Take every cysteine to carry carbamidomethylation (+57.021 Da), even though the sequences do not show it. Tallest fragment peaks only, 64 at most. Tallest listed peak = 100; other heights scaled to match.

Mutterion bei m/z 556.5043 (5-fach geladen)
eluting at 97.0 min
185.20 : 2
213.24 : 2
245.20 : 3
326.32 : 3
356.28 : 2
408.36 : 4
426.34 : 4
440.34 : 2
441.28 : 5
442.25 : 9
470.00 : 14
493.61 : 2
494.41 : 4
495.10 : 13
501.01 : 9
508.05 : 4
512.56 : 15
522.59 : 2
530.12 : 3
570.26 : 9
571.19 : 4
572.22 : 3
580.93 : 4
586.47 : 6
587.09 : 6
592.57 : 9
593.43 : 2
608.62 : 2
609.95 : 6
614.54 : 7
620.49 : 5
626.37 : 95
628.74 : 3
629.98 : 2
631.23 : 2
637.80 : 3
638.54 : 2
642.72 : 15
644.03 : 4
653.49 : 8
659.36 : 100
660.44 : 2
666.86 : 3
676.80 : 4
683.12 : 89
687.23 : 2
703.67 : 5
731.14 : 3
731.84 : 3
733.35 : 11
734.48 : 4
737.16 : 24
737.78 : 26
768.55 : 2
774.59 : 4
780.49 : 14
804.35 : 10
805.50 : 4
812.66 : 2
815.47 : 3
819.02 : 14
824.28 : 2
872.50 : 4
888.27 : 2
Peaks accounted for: 659.36 is y17+++, 626.37 is y16+++, 683.12 is y18+++, 737.16 is y19+++, 780.49 is y20+++, 733.35 is b6, 804.35 is b7, 501.01 is y9++, 592.57 is y15+++, 570.26 is b5, 703.67 is y12++, 441.28 is b4, 571.19 is b5 iso1, 805.50 is b7 iso1, 734.48 is b6 iso1, 326.32 is b3, 213.24 is b2
Hits:
#1 DPIDEYAVTQLKEFEGKKLVNITK - confident
Modifications: none | Elemental formula: C126H204N30O40 | Theoretical neutral mass: 2777.4851 Da | Share of listed intensity explained: 62% | Species: Schizosaccharomyces pombe | Neutral mass: 2777.485 Da

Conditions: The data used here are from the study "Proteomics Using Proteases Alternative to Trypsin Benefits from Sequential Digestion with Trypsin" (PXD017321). The sample was obtained from Schizosaccharomyces pombe OY26. The study compares proteases alternative to trypsin (elastase, AspN, GluC, chymotrypsin, proteinase K), alone or in sequential digestion with trypsin, for protein identification and sequence coverage in fission yeast whole cell lysates. The runs deposited here are replicate digests of one lysate with AspN or GluC. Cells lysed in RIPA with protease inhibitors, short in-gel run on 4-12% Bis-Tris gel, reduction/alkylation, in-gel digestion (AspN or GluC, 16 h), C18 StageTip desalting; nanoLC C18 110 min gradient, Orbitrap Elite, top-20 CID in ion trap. Sample details: strain: oy26; material: whole cell lysate; extract: in-gel digest with AspN. Proteins were digested with Asp-N. Instrument: LTQ Orbitrap Elite (fragmentation by CID). Expect fragment mass errors of up to 0.5 m/z.